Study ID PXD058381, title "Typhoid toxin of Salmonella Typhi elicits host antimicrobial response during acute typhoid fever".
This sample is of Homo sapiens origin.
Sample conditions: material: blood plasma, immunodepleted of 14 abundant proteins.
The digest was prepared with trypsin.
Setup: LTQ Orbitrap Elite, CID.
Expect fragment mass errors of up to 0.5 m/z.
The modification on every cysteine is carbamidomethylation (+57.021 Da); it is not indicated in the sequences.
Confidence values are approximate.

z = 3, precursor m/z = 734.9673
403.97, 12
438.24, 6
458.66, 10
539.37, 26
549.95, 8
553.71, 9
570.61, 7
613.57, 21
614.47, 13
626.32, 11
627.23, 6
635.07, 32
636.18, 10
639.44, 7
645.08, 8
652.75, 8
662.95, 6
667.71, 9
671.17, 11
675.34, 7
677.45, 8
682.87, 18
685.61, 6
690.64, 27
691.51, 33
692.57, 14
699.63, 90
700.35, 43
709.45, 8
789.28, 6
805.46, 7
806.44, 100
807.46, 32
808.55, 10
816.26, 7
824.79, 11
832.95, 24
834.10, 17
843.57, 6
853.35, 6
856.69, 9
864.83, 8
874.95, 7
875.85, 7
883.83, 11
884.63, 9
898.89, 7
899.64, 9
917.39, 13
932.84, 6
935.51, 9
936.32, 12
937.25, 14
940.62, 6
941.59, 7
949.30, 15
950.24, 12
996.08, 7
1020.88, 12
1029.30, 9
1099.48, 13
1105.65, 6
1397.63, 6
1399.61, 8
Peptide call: MHSM(ox)N(-nh3)GFMYGNQPGLTMCK (0.30); alternatively M(ox)HSMN(-nh3)GFMYGNQPGLTMCK (0.25); alternatively MHSM(ox)NGFMYGN(-nh3)QPGLTMCK (0.05)
Same sequence; the site is what is uncertain.
Identified fragments for the leading candidate: 403.97 [y7^2+]; 438.24 [y3]; 539.37 [y4]; 549.95 [b9^2+]; 553.71 [y10^2+]; 635.07 [y11^2+]; 691.51 [y18^3+ or y12-H2O^2+]; 699.63 [b12^2+]; 700.35 [y12^2+]; 709.45 [y6]; 789.28 [y7-NH3]; 806.44 [y7]; 807.46 [y7 M+1]; 832.95 [b15^2+]; 883.83 [b16^2+]; 917.39 [b8-H2O or y8-NH3]; 935.51 [b8]; 949.30 [b17^2+]; 1029.30 [b18^2+]; 1105.65 [y10]; 1397.63 [b12]; 1399.61 [y12]